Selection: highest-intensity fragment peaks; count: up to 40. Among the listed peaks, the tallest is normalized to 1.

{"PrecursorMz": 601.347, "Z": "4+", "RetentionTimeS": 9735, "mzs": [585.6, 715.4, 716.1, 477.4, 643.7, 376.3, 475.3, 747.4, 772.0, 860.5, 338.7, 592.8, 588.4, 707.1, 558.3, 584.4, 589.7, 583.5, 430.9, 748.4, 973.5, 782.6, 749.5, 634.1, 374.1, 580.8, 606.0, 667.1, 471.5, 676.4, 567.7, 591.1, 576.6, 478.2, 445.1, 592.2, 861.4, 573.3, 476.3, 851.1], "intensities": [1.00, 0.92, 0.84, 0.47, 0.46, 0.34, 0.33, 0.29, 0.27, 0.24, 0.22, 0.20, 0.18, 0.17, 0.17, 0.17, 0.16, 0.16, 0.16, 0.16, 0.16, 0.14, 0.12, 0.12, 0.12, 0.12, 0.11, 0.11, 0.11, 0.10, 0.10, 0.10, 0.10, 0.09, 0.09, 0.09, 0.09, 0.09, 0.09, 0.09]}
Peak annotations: 376.3 = y1, 475.3 = y2, 476.3 = y2 isotope, 477.4 = y10+++, 576.6 = y13+++, 588.4 = y3, 643.7 = b15+++, 667.1 = y9++, 676.4 = b4, 715.4 = y10++, 747.4 = b5, 748.4 = b5 isotope, 772.0 = y11++, 782.6 = b12++, 851.1 = b13++, 860.5 = b6, 861.4 = b6 isotope, 973.5 = b7
Proposed sequence: [+229.1629]-GLEM[+15.9949]ALLPHLQDHNLVK[+229.1629]
Confidence: very strong
PTMs: a TMT 6/10/11-plex tag on the N-terminus, oxidation on M4 and a TMT 6/10/11-plex tag on K17
Chemical formula: C102[13C]8H182N26[15N]2O29S
Matched intensity: 50%
Observed mass: 2401.359 Da
Order not shown by the fragments: G1-M4, H9-D12

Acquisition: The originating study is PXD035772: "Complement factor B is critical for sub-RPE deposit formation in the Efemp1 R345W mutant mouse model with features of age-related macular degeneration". Source organism: Mus musculus. Protein digestion was performed with trypsin. Measured on Orbitrap Fusion Lumos (CID). The fragment scans are low resolution (about ±0.5 m/z).